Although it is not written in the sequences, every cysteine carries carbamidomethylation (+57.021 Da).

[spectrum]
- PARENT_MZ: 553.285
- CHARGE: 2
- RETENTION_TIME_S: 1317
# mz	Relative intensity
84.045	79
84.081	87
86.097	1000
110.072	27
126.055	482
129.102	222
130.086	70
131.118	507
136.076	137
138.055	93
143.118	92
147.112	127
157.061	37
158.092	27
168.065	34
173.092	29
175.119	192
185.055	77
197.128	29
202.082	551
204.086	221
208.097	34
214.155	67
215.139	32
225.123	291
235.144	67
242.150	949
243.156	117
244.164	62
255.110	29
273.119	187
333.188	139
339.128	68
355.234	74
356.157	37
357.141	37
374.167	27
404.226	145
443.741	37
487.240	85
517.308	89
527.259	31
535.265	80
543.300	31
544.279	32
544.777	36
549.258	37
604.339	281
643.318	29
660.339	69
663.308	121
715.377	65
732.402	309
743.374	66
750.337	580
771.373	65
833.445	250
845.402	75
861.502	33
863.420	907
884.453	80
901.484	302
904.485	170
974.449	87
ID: SNATQSLAGTR
Probability: 99%
Modified residues: none | Monoisotopic mass: 1104.5523 Da | Bond coverage: 8 of 10 | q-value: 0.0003 | Observed mass: 1104.555 Da | Order taken from the database: S1-N2, G9-T10
Peak labels: y1 175.119; y3 333.188; y4 404.226; y5 517.308; y6 604.339; y7 732.402; y8 833.445; y9 904.485; b2 202.082; b3 273.119; b4 374.167; y1-NH3 158.092; y7-NH3 715.377; y9-H2O++ 443.741; b2-NH3 185.055; b3-H2O 255.110; b4-H2O 356.157; b4-NH3 357.141; p-H2O++ 544.279; LAG internal 242.150; immonium Q-NH3 84.045; immonium L/I 86.097; p-H2O++ 13C 544.777

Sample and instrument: Proteins were digested with trypsin.